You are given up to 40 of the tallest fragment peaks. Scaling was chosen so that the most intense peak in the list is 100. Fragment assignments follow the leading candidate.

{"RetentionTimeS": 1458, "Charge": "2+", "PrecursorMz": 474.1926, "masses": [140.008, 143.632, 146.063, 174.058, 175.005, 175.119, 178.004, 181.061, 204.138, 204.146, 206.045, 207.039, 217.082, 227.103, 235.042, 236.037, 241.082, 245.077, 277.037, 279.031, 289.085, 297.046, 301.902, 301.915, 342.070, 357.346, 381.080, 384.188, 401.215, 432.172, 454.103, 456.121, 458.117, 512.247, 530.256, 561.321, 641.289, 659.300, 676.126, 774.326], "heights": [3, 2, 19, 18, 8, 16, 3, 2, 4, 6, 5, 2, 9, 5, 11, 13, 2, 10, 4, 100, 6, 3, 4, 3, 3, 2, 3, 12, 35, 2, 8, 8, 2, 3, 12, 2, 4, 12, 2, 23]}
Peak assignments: 401.215 y3; 774.326 y6; 146.063 a1; 174.058 b1; 175.119 y1; 384.188 y3-NH3; 530.256 y4; 659.300 y5; 245.077 int DE; 217.082 int DE-CO; 289.085 b2; 227.103 int EP; 641.289 y5-H2O; 512.247 y4-H2O
Proposed peptide: (ac)-MDEEPER
Match probability: 99%
Could also be: none in contention
Formula: C37H58N10O17S
Calculated mass: 946.3702 Da
Explained intensity: 47%
Cleavages seen: 5 of 6
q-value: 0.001
Observed mass: 946.371 Da

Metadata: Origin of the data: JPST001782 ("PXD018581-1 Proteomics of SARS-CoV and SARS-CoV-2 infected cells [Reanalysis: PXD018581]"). Recorded for this sample: organism: Homo sapiens; strain: H1299; material: cells. Proteins were cut into peptides with trypsin. The experiment used Q Exactive HF-X as its mass spectrometer.